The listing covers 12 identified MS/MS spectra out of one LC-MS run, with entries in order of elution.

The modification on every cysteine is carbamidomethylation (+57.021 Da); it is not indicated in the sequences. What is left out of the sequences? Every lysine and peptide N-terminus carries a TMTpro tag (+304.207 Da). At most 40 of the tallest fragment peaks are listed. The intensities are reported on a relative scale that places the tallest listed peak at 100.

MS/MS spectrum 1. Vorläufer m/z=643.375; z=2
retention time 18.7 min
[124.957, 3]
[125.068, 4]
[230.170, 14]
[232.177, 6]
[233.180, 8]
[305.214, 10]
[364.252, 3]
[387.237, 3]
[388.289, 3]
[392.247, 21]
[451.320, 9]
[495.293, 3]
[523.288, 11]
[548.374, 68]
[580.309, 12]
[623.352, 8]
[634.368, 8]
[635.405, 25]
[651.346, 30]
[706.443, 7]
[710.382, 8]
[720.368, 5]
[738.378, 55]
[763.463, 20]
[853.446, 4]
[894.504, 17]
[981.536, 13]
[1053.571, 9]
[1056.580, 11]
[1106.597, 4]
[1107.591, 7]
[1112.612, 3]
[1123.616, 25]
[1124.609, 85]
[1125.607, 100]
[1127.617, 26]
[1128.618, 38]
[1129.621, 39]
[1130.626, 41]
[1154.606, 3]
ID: SMGASPK, 0.99
Intensity explained: 42% | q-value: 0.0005 | Protein: E3 ubiquitin-protein ligase HECW2 (Hecw2, Q6I6G8)
Peak annotations:
* 305.21 = whole tag
* 364.25 = a(1)
* 392.25 = b(1)
* 451.32 = y(1)
* 495.29 = a(2)
* 523.29 = b(2)
* 548.37 = y(2)
* 580.31 = b(3)
* 623.35 = a(4)
* 634.37 = p-H2O(2+)
* 635.41 = y(3)
* 651.35 = b(4)
* 706.44 = y(4)
* 710.38 = a(5)
* 720.37 = b(5)-H2O
* 738.38 = b(5)
* 763.46 = y(5)
* 894.50 = y(6)

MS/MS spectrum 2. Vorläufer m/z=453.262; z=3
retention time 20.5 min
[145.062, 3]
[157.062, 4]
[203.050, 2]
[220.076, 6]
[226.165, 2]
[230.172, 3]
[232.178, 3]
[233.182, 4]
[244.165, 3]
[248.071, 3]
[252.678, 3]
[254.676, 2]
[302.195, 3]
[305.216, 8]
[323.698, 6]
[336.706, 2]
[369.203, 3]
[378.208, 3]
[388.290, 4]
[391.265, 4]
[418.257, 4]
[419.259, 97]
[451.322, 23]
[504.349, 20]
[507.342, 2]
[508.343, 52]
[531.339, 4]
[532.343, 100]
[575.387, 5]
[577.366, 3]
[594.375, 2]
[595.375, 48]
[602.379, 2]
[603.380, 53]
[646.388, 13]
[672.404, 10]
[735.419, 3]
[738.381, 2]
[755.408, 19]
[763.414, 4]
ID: NIACSGK, 0.99
Intensity explained: 86% | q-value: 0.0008 | Protein: Glycogen phosphorylase, brain form (Pygb, Q8CI94)
Peak annotations:
* 145.06 = int. SG
* 220.08 = int. CS-CO
* 226.17 = y(1)(2+)
* 248.07 = int. CS
* 254.68 = y(2)(2+)
* 305.22 = whole tag
* 369.20 = y(4)-H2O(2+)
* 378.21 = y(4)(2+)
* 391.27 = a(1)
* 419.26 = b(1)
* 451.32 = y(1)
* 504.35 = a(2)
* 508.34 = y(2)
* 532.34 = b(2)
* 575.39 = a(3)
* 577.37 = y(3)-H2O
* 595.38 = y(3)
* 603.38 = b(3)
* 735.42 = a(4)
* 738.38 = y(4)-NH3
* 755.41 = y(4)
* 763.41 = b(4)

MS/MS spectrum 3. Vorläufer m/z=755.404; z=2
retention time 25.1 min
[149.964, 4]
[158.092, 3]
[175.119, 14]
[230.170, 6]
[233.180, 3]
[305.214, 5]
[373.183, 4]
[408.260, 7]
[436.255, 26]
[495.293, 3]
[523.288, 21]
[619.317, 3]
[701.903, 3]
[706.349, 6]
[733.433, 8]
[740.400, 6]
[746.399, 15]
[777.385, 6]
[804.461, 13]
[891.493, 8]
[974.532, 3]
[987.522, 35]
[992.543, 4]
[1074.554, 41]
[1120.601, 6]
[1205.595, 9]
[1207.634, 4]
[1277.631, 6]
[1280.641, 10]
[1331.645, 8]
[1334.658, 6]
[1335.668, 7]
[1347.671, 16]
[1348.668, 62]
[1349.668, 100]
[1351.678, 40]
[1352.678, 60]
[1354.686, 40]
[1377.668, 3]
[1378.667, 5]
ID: MSPLASTQSQR, 0.99
Intensity explained: 36% | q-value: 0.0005 | Protein: Endonuclease domain-containing 1 protein (Endod1, Q8C522)
Peak annotations:
* 158.09 = y(1)-NH3
* 175.12 = y(1)
* 305.21 = whole tag
* 373.18 = y(3)-NH3
* 408.26 = a(1)
* 436.26 = b(1)
* 495.29 = a(2)
* 523.29 = b(2)
* 619.32 = y(5)
* 706.35 = y(6)
* 746.40 = p-H2O(2+)
* 777.39 = y(7)
* 804.46 = b(5)
* 891.49 = b(6)
* 974.53 = b(7)-H2O
* 987.52 = y(9)
* 992.54 = b(7)
* 1074.55 = y(10)
* 1120.60 = b(8)
* 1207.63 = b(9)

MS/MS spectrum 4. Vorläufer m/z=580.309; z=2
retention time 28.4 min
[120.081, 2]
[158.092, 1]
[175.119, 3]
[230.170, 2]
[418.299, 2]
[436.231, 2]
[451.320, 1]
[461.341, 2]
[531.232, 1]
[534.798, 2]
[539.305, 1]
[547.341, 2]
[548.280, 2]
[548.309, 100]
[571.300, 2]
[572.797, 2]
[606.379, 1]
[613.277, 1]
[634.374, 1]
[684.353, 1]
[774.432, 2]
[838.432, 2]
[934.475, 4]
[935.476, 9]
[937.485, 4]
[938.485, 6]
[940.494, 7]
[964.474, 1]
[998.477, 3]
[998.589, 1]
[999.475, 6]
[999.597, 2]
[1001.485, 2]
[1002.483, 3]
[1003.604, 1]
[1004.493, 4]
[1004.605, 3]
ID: LESM[Oxidation]GFR, 0.90
Intensity explained: 63% | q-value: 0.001 | Protein: Trafficking protein particle complex subunit 6B (Trappc6b, Q9D289)
Peak annotations:
* 120.08 = immonium F
* 158.09 = y(1)-NH3
* 175.12 = y(1)
* 418.30 = b(1)
* 547.34 = b(2)
* 548.31 = p-CH4SO(2+)
* 571.30 = p-H2O(2+)
* 606.38 = a(3)
* 613.28 = y(5)
* 634.37 = b(3)
* 774.43 = b(5)-CH4SO
* 838.43 = b(5)

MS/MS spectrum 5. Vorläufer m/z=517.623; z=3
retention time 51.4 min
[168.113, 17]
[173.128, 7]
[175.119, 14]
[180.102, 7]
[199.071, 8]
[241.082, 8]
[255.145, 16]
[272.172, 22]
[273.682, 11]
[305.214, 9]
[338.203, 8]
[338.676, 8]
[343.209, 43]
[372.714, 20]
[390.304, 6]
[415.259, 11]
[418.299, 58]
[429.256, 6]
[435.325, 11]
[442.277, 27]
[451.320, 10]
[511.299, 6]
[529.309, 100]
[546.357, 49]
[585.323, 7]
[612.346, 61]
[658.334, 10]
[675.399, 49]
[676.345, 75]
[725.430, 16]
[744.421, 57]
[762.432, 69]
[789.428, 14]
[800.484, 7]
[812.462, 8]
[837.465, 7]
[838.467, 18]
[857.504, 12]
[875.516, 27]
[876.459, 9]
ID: LQESLM[Oxidation]SVAPR, 0.99
Intensity explained: 83% | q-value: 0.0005 | Protein: 4-aminobutyrate aminotransferase, mitochondrial (Abat, P61922)
Peak annotations:
* 175.12 = y(1)
* 255.15 = y(2)-NH3
* 272.17 = y(2)
* 305.21 = whole tag
* 338.68 = y(6)(2+)
* 343.21 = y(3)
* 390.30 = a(1)
* 418.30 = b(1)
* 442.28 = y(4)
* 511.30 = y(5)-H2O
* 529.31 = y(5)
* 546.36 = b(2)
* 612.35 = y(6)-CH4SO
* 658.33 = y(6)-H2O
* 675.40 = b(3)
* 676.35 = y(6)
* 725.43 = y(7)-CH4SO
* 744.42 = b(4)-H2O
* 762.43 = b(4)
* 789.43 = y(7)
* 812.46 = y(8)-CH4SO
* 857.50 = b(5)-H2O
* 875.52 = b(5)
* 876.46 = y(8)

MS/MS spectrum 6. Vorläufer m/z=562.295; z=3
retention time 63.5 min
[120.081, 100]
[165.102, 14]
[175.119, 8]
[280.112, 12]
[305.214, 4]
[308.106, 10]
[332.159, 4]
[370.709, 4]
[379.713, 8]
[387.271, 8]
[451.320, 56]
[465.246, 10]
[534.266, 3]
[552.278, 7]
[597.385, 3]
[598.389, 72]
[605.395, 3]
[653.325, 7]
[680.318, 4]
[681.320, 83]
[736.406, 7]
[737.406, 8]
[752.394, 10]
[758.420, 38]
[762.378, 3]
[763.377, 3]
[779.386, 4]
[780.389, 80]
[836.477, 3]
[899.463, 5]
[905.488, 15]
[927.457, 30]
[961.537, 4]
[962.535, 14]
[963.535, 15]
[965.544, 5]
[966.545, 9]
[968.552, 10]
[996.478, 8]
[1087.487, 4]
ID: CSEVFCFK, 0.99
Intensity explained: 80% | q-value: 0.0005 | Protein: E3 ubiquitin-protein ligase ARIH2 (Arih2, Q9Z1K6)
Peak annotations:
* 120.08 = immonium F
* 280.11 = int. FC-CO
* 305.21 = whole tag
* 308.11 = int. FC
* 379.71 = y(3)(2+)
* 451.32 = y(1)
* 465.25 = b(1)
* 534.27 = b(2)-H2O
* 552.28 = b(2)
* 598.39 = y(2)
* 653.33 = a(3)
* 681.32 = b(3)
* 752.39 = a(4)
* 758.42 = y(3)
* 762.38 = b(4)-H2O
* 780.39 = b(4)
* 899.46 = a(5)
* 905.49 = y(4)
* 927.46 = b(5)
* 1087.49 = b(6)

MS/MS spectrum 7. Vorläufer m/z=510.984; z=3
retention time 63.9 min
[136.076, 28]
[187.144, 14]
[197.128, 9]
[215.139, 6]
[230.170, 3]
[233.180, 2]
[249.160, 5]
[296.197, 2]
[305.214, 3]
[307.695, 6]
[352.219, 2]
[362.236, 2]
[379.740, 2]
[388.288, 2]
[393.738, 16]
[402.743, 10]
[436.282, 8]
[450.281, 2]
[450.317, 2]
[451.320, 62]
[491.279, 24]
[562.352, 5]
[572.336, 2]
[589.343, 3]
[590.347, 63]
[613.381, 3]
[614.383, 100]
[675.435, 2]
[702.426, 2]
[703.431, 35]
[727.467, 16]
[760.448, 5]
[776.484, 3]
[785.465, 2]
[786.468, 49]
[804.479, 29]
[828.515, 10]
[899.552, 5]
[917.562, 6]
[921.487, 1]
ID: GEVLTLYK, 0.99
Intensity explained: 87% | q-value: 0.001 | Protein: Electron transfer flavoprotein regulatory factor 1 (Etfrf1, Q91V16)
Peak annotations:
* 136.08 = immonium Y
* 187.14 = int. LT-CO
* 197.13 = int. LT-H2O
* 215.14 = int. LT
* 305.21 = whole tag
* 307.70 = y(2)(2+)
* 362.24 = b(1)
* 451.32 = y(1)
* 491.28 = b(2)
* 562.35 = a(3)
* 572.34 = b(3)-H2O
* 590.35 = b(3)
* 614.38 = y(2)
* 675.44 = a(4)
* 703.43 = b(4)
* 727.47 = y(3)
* 776.48 = a(5)
* 786.47 = b(5)-H2O
* 804.48 = b(5)
* 828.52 = y(4)
* 899.55 = b(6)-H2O
* 917.56 = b(6)

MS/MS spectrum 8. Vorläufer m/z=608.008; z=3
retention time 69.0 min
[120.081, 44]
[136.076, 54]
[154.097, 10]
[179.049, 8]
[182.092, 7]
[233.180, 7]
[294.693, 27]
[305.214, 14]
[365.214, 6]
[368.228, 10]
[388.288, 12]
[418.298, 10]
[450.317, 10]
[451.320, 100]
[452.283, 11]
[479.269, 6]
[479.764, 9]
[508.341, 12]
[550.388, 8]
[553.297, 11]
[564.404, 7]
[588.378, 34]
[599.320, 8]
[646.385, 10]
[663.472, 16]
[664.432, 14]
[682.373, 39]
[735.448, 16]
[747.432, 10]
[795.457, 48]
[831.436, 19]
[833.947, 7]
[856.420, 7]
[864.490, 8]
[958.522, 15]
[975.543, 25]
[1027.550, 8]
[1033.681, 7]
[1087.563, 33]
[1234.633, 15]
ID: FTEIYEFHK, 0.99
Intensity explained: 66% | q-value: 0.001 | Protein: Neutrophil cytosol factor 1 (Ncf1, Q09014)
Peak annotations:
* 120.08 = immonium F
* 136.08 = immonium Y
* 294.69 = y(2)(2+)
* 305.21 = whole tag
* 368.23 = y(3)(2+)
* 451.32 = y(1)
* 452.28 = b(1)
* 588.38 = y(2)
* 682.37 = b(3)
* 735.45 = y(3)
* 795.46 = b(4)
* 864.49 = y(4)
* 958.52 = b(5)
* 1027.55 = y(5)
* 1087.56 = b(6)
* 1234.63 = b(7)

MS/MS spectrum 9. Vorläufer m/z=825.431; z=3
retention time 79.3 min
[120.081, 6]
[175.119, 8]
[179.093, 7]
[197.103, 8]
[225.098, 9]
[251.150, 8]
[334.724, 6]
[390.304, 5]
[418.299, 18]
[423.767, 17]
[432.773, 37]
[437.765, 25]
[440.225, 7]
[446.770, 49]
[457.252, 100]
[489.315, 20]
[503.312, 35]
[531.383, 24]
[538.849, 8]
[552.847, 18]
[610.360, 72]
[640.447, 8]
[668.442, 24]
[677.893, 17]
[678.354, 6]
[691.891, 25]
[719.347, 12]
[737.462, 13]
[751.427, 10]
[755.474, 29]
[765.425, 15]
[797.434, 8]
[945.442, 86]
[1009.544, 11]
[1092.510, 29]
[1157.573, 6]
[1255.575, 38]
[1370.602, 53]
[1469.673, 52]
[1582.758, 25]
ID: ILHSHLVDYFPEFDGPQR, 0.99
Intensity explained: 84% | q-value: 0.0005 | Protein: Guanine nucleotide-binding protein subunit alpha-11 (Gna11, P21278)
Peak annotations:
* 120.08 = immonium F
* 175.12 = y(1)
* 197.10 = int. HS-CO
* 225.10 = int. HS
* 251.15 = int. LH
* 334.72 = b(3)(2+)
* 390.30 = a(1)
* 418.30 = b(1)
* 437.77 = b(5)-H2O(2+)
* 440.23 = y(4)-NH3
* 446.77 = b(5)(2+)
* 457.25 = y(4)
* 503.31 = b(6)(2+)
* 531.38 = b(2)
* 552.85 = b(7)(2+)
* 610.36 = b(8)(2+)
* 640.45 = a(3)
* 668.44 = b(3)
* 691.89 = b(9)(2+)
* 719.35 = y(6)
* 737.46 = b(4)-H2O
* 755.47 = b(4)
* 765.43 = b(10)(2+)
* 945.44 = y(8)
* 1092.51 = y(9)
* 1255.58 = y(10)
* 1370.60 = y(11)
* 1469.67 = y(12)
* 1582.76 = y(13)

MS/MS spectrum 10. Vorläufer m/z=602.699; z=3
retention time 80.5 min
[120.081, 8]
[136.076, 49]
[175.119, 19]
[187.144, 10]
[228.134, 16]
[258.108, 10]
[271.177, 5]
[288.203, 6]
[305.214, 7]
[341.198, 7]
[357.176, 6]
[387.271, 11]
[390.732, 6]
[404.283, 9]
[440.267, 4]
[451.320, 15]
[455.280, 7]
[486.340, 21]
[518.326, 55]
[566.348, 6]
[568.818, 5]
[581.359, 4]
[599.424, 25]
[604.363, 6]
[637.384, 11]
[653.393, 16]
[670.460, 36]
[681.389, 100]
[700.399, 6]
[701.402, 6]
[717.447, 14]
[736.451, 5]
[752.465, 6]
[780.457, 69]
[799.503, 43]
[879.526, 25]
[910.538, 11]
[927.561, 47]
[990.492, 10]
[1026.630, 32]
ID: VNYVVQEAIVVIR, 0.99
Intensity explained: 84% | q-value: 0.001 | Protein: AP-2 complex subunit beta (Ap2b1, Q9DBG3)
Peak annotations:
* 136.08 = immonium Y
* 175.12 = y(1)
* 228.13 = int. VQ
* 258.11 = int. QE
* 271.18 = y(2)-NH3
* 288.20 = y(2)
* 305.21 = whole tag
* 357.18 = int. VQE
* 387.27 = y(3)
* 404.28 = b(1)
* 455.28 = y(8)-H2O(2+)
* 486.34 = y(4)
* 518.33 = b(2)
* 599.42 = y(5)
* 653.39 = a(3)
* 670.46 = y(6)
* 681.39 = b(3)
* 752.47 = a(4)
* 780.46 = b(4)
* 799.50 = y(7)
* 879.53 = b(5)
* 910.54 = y(8)-NH3
* 927.56 = y(8)
* 1026.63 = y(9)

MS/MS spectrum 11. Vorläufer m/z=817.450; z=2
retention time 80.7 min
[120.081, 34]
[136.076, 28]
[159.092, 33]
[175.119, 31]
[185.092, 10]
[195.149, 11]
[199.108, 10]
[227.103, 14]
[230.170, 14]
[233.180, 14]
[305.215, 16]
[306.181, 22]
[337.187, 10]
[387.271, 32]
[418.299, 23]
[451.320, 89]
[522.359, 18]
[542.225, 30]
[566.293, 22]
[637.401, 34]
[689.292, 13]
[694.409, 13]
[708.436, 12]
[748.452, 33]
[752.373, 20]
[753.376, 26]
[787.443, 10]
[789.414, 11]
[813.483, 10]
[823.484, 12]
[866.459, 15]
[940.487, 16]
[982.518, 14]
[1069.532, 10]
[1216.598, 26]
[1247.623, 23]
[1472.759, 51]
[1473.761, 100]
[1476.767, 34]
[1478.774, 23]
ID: LFEFAGYDVLR, 0.99
Intensity explained: 26% | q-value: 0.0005 | Protein: Arginine--tRNA ligase, cytoplasmic (Rars1, Q9D0I9)
Peak annotations:
* 120.08 = immonium F
* 136.08 = immonium Y
* 175.12 = y(1)
* 305.22 = whole tag
* 387.27 = y(3)
* 418.30 = b(1)
* 694.41 = b(3)
* 940.49 = y(8)
* 1069.53 = y(9)
* 1216.60 = y(10)
* 1247.62 = b(8)

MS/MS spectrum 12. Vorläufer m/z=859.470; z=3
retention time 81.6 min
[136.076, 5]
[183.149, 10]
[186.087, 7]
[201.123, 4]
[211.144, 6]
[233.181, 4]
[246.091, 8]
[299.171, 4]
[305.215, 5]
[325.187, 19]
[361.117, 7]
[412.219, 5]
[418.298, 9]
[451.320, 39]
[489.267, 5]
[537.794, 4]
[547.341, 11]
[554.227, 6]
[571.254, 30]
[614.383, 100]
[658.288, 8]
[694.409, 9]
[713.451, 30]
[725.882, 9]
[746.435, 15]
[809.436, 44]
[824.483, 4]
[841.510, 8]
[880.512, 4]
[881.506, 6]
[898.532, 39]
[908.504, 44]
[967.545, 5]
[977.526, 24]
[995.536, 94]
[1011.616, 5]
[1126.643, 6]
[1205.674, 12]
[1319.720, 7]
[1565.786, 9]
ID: LEFDVSPLNMDIGQVYK, 0.99
Intensity explained: 92% | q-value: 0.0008 | Protein: L-aminoadipate-semialdehyde dehydrogenase-phosphopantetheinyl transferase (Aasdhppt, Q9CQF6)
Peak annotations:
* 136.08 = immonium Y
* 183.15 = int. PL-CO
* 186.09 = int. GQ
* 211.14 = int. PL
* 246.09 = int. NM
* 299.17 = int. IGQ
* 305.22 = whole tag
* 325.19 = int. PLN
* 361.12 = int. NMD
* 412.22 = int. SPLN
* 418.30 = b(1)
* 451.32 = y(1)
* 547.34 = b(2)
* 571.25 = int. PLNMD
* 614.38 = y(2)
* 694.41 = b(3)
* 713.45 = y(3)
* 809.44 = b(4)
* 824.48 = y(4)-NH3
* 841.51 = y(4)
* 880.51 = a(5)
* 881.51 = y(5)-NH3
* 898.53 = y(5)
* 908.50 = b(5)
* 967.55 = a(6)
* 977.53 = b(6)-H2O
* 995.54 = b(6)
* 1011.62 = y(6)
* 1126.64 = y(7)
* 1205.67 = b(8)
* 1319.72 = b(9)
* 1565.79 = b(11)

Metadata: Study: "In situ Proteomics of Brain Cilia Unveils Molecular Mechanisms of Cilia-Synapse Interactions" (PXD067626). The sample comes from Mus musculus. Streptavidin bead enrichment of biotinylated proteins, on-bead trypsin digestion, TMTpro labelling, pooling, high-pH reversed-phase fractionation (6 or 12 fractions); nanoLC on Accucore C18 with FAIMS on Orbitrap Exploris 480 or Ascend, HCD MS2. Recorded for this sample: extract: streptavidin-enriched biotinylated proteins; fraction: fraction 8. Digestion: trypsin. Fragmentation = HCD.